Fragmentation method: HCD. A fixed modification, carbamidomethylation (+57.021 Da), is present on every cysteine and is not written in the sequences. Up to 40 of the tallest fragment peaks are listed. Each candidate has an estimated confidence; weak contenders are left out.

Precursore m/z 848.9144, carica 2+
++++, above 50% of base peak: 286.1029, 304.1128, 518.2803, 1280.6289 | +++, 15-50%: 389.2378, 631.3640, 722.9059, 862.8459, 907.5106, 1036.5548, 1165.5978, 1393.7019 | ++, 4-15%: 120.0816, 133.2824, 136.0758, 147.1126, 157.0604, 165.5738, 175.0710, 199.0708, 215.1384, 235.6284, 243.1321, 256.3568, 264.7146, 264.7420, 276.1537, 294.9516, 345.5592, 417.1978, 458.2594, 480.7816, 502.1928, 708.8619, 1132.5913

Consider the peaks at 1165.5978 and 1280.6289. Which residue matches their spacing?
The distance between the peaks is 115.0311, which fits the residue mass of aspartate (D), 115.0269.

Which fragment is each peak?
147.1126 [y1] | 276.1537 [y2] | 389.2378 [y3] | 518.2803 [y4] | 631.3640 [y5] | 907.5106 [y7] | 1036.5548 [y8] | 1165.5978 [y9] | 1280.6289 [y10] | 1393.7019 [y11] | 175.0710 [b2] | 304.1128 [b3] | 417.1978 [b4] | 157.0604 [b2-H2O] | 286.1029 [b3-H2O] | 215.1384 [int EL-CO] | 243.1321 [int EL] | 136.0758 [Imm-Y]

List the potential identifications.
SSELDEEYLIELEK
Confidence: 99%